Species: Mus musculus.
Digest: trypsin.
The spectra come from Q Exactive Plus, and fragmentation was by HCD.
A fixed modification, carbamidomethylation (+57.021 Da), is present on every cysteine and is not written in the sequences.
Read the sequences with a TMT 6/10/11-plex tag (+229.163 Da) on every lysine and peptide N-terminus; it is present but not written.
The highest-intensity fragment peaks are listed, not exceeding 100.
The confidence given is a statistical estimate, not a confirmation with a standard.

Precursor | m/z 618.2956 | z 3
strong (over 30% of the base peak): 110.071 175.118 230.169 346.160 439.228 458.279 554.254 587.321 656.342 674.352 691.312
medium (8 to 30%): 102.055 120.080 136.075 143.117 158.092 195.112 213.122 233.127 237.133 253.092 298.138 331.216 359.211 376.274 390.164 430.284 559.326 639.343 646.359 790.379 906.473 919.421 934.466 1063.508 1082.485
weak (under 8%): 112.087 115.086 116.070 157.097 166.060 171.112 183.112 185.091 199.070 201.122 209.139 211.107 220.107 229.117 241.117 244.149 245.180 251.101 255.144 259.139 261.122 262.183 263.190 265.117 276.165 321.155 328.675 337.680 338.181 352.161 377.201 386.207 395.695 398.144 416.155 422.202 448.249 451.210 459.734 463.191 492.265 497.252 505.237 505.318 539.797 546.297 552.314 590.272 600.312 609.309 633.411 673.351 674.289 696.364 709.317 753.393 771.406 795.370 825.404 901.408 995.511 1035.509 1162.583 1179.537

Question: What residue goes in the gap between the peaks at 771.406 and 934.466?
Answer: The step is 163.060; tyrosine (Y) has residue mass 163.063 and matches it.

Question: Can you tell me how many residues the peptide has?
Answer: 13 amino acid residues.

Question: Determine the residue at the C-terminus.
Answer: That is arginine (R).

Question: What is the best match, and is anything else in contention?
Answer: EVESPYEVHDYTR
ID confidence: 90%

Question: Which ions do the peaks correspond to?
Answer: 102.055 [imm(E)], 110.071 [imm(H)], 112.087 [imm(R-NH3)], 136.075 [imm(Y)], 157.097 [internal SP-CO], 158.092 [y1-NH3], 175.118 [y1], 185.091 [internal SP], 201.122 [internal VE-CO], 209.139 [internal VH-CO], 211.107 [internal VE-H2O], 229.117 [internal VE], 230.169 [tag ion], 233.127 [internal PY-CO], 237.133 [internal VH], 253.092 [internal HD], 259.139 [y2-NH3], 261.122 [internal PY], 265.117 [internal YT], 276.165 [y2], 331.216 [a1], 346.160 [y5 2+], 352.161 [internal VHD], 359.211 [b1], 390.164 [internal PYE], 395.695 [y6 2+], 416.155 [internal HDY], 422.202 [y3-NH3], 430.284 [a2], 439.228 [y3], 451.210 [y7-H2O 2+], 458.279 [b2], 554.254 [y4], 559.326 [a3], 587.321 [b3], 590.272 [y9 2+], 646.359 [a4], 656.342 [b4-H2O], 674.289 [y5-NH3], 674.352 [b4], 691.312 [y5], 753.393 [b5-H2O], 771.406 [b5], 790.379 [y6], 901.408 [y7-H2O], 906.473 [a6], 919.421 [y7], 934.466 [b6], 1035.509 [a7], 1063.508 [b7], 1082.485 [y8], 1162.583 [b8], 1179.537 [y9]

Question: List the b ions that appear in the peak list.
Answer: b1, b2, b3, b4, b5, b6, b7 and b8.

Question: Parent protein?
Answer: GRB10-interacting GYF protein 2 (Gigyf2, Q6Y7W8), residues 1169 to 1181.

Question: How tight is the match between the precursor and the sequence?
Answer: Theoretical m/z 618.3020; mass error -10.4 ppm.